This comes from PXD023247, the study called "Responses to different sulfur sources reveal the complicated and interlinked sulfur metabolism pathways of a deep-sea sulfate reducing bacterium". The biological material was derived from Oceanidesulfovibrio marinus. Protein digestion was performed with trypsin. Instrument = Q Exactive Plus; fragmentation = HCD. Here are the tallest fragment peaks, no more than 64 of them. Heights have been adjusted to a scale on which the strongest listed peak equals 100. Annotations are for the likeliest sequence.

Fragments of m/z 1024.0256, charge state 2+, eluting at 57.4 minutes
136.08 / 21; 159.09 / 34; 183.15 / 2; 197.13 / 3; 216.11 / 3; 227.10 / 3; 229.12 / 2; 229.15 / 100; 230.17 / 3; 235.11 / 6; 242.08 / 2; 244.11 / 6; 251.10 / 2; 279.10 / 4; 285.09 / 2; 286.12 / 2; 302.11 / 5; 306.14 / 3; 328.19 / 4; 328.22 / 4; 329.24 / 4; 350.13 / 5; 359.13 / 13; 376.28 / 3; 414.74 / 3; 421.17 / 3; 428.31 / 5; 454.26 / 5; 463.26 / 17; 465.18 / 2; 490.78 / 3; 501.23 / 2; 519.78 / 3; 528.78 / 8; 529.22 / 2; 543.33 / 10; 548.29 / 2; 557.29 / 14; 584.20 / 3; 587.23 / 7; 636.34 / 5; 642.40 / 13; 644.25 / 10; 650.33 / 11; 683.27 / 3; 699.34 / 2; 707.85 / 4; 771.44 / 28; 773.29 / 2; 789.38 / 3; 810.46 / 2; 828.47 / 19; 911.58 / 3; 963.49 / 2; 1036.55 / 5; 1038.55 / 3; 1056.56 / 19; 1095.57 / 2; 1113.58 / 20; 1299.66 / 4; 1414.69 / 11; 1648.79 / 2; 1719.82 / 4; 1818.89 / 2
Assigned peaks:
- 136.08: immonium Y
- 159.09: immonium W
- 197.13: int. VP
- 216.11: int. GW-CO
- 229.12: int. VE
- 229.15: y2
- 230.17: tag ion
- 235.11: int. YA
- 244.11: int. GW
- 251.10: int. DY-CO
- 279.10: int. DY
- 286.12: int. GPM
- 302.11: int. WD
- 306.14: int. YAA
- 328.22: y3
- 329.24: b1
- 350.13: int. DYA
- 359.13: int. GWD
- 421.17: int. DYAA
- 428.31: b2
- 465.18: int. WDY
- 543.33: b3
- 587.23: int. PMGWD
- 642.40: b4
- 771.44: b5
- 810.46: b6-H2O
- 828.47: b6
- 1038.55: b8-H2O
- 1056.56: b8
- 1095.57: b9-H2O
- 1113.58: b9
- 1299.66: b10
- 1414.69: b11
- 1648.79: b13
- 1719.82: b14
- 1818.89: b15
Interpretation: [+229.1629]-VVDVEGPMGWDYAAVPL [99%]
PTMs: a TMT 6/10/11-plex tag on the N-terminus
Theoretical neutral mass: 2046.0335 Da
Bonds covered: 13 of 16
From protein: Bacteriocin (DQK91_03030, A0A6P1ZMJ8)
Residues: 36-52
Cleavage: one end was not made by the enzyme
Stretches of unproven order: P7-M8, Y12-A13, P16-L17